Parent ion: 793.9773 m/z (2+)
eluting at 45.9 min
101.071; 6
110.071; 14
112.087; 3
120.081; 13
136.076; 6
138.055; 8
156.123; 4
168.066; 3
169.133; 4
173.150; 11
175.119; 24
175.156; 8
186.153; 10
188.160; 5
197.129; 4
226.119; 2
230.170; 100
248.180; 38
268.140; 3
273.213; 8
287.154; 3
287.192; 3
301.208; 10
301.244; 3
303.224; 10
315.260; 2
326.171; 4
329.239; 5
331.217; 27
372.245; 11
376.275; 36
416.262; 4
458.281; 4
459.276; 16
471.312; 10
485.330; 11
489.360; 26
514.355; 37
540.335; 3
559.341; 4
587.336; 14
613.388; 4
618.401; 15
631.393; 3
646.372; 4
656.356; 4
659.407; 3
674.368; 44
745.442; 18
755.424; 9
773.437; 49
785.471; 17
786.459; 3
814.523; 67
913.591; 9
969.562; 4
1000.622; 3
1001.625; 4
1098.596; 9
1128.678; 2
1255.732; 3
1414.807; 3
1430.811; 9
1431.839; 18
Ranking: {"(+229.16)-TQQSVPVELK(+229.16)": "99%"}
Chemical formula: C65[13C]8H125N15[15N]2O21
Monoisotopic mass: 1585.9445 Da
Error: -2.8 ppm
Explained intensity: 62%
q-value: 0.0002
Fragment matches:
- 101.071: imm. Q
- 169.133: int(VP-CO)
- 197.129: int(VP)
- 230.170: intact tag
- 303.224: a1
- 326.171: int(PVE)
- 331.217: b1
- 376.275: y1
- 459.276: b2
- 489.360: y2
- 559.341: a3
- 587.336: b3
- 618.401: y3
- 646.372: a4
- 656.356: b4-H2O
- 674.368: b4
- 745.442: a5
- 755.424: b5-H2O
- 773.437: b5
- 785.471: precursor-NH3++
- 814.523: y5
- 913.591: y6
- 969.562: b7
- 1000.622: y7
- 1098.596: b8
- 1128.678: y8

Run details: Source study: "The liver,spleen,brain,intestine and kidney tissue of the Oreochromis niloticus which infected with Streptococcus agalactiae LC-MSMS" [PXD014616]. Taxonomy: Oreochromis niloticus niloticus. Recorded for this sample: fraction: 10. Digestion enzyme: trypsin. Tandem mass spectra were obtained on Q Exactive by means of HCD fragmentation.